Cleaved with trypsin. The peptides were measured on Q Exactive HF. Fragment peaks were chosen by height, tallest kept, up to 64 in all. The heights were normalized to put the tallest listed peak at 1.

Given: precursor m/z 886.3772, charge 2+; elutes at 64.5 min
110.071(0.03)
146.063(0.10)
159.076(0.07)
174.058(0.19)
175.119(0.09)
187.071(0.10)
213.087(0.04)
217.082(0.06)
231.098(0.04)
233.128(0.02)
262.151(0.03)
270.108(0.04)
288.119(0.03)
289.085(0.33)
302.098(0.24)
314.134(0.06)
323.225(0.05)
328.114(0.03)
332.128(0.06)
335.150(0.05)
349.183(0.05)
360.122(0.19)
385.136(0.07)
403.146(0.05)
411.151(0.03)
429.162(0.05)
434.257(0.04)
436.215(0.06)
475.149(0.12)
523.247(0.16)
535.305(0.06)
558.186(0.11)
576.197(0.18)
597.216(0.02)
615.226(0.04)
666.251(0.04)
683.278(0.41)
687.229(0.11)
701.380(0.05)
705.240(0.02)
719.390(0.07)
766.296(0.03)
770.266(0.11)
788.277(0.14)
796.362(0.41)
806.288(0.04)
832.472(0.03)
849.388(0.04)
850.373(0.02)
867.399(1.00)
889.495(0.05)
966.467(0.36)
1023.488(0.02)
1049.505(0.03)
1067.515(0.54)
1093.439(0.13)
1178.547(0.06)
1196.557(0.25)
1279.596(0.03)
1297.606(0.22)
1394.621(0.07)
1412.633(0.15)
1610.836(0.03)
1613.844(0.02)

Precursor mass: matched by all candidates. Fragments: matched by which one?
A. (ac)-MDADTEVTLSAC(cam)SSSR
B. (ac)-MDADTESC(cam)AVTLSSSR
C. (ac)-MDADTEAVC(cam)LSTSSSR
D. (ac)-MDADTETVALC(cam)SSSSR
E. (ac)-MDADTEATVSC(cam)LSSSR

(ac)-MDADTETVALC(cam)SSSSR (D). The b and y ion matches total 15 for A, 14 for B, 14 for C, 20 for D and 15 for E.

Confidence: firm
Identified fragments: {"a1": 146.06, "int DA-CO": 159.08, "b1": 174.06, "y1": 175.12, "int DA": 187.07, "int TE-H2O": 213.09, "int DT": 217.08, "int TE": 231.10, "y2": 262.15, "int ADT-H2O": 270.11, "int ADT": 288.12, "b2": 289.09, "int DAD": 302.10, "a3": 332.13, "y3": 349.18, "b3": 360.12, "int DADT": 403.15, "y4": 436.22, "b4": 475.15, "y5": 523.25, "b5-H2O": 558.19, "b5": 576.20, "y6-NH3": 666.25, "y6": 683.28, "b6-H2O": 687.23, "b6": 705.24, "b7-H2O": 788.28, "y7": 796.36, "b7": 806.29, "y8-H2O": 849.39, "y8-NH3": 850.37, "y8": 867.40, "y9": 966.47, "y10-H2O": 1049.51, "y10": 1067.52, "y11-H2O": 1178.55, "y11": 1196.56, "y12-H2O": 1279.60, "y12": 1297.61, "y13-H2O": 1394.62, "y13": 1412.63}